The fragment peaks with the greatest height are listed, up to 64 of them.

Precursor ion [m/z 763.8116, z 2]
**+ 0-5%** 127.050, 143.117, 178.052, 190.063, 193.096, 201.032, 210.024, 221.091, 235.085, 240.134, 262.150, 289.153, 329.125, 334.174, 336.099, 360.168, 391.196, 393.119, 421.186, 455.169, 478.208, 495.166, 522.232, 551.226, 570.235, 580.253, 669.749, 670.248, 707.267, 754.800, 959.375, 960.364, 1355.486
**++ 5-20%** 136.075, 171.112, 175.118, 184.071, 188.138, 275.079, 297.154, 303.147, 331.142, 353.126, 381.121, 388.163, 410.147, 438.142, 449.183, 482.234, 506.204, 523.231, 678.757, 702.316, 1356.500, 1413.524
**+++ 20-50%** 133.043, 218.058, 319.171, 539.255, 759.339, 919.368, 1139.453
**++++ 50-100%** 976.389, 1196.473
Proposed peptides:
1) LNC[+57.0215]SC[+57.0215]LNGGTC[+57.0215]DR (75%)
Fragment ions:
C(cam) immonium 133.043
y1 175.118
a3 360.168
b3 388.163
y4 551.226
y10^2+ 570.235
y12^2+ 707.267
prec-H2O^2+ 754.800
b8 919.368
b9-NH3 959.375
b9 976.389
y10 1139.453
y12 1413.524

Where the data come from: Organisms in this study: Homo sapiens and Mus musculus. enzyme=trypsin. Source instrument: Q Exactive.